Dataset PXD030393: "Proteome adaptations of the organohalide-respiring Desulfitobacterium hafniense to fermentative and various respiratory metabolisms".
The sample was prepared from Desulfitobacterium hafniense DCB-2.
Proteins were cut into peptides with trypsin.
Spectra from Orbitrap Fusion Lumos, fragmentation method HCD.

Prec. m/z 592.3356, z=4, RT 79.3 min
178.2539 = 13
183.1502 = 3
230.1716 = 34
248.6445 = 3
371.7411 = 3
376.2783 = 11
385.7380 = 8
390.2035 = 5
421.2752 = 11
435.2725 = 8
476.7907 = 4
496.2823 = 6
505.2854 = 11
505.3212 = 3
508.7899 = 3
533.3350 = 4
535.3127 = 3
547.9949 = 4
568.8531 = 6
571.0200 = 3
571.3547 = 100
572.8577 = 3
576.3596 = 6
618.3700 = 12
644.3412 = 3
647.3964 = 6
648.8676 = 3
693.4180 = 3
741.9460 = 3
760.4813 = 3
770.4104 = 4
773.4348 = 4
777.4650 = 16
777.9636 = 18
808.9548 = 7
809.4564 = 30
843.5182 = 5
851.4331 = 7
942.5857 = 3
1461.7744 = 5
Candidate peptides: {"(+229.16)-SSTIPINESK(+229.16)PC(+57.02)W(+31.99)K(+229.16)": "low, 40%"}
Peak assignments:
ion	m/z
y1	376.2783
y4	851.4331
b3	505.2854
b4	618.3700
whole tag	230.1716